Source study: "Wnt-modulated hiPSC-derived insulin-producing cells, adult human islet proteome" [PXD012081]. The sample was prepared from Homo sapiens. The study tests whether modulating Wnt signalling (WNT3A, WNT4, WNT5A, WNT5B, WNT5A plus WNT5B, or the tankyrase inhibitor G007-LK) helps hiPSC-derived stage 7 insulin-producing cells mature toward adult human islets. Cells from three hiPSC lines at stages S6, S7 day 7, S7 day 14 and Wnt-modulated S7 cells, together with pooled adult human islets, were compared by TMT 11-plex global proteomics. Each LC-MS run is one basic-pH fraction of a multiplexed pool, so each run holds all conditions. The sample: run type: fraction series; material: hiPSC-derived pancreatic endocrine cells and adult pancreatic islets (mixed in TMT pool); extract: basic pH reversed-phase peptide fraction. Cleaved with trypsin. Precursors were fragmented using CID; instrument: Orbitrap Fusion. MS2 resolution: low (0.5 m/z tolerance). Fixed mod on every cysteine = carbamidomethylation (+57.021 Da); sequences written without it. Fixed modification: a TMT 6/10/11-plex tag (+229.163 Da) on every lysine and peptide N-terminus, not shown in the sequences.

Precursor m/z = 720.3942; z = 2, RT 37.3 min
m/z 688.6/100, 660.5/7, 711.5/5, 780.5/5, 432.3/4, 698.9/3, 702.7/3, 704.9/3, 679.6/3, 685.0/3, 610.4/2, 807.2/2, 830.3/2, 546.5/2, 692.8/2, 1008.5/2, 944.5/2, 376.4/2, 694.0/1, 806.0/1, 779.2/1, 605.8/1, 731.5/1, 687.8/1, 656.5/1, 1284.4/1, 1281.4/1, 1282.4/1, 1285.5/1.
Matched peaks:
* 376.4 = y(1) +K
* 610.4 = y(3) +SM(ox)
* 780.5 = y(5) +AV
* 1008.5 = y(7) +LD
* 432.3 = b(2) +SD
* 660.5 = b(4) +LD
* 731.5 = b(5) +A
* 830.3 = b(6) +V
* 711.5 = precursor-18^2
Candidates: {"SDLDAVSM(ox)K": 0.90}
Modifications: oxidation on M8
Formula: C55[13C]8H108N12[15N]2O21S
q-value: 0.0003
Protein's organism: Homo sapiens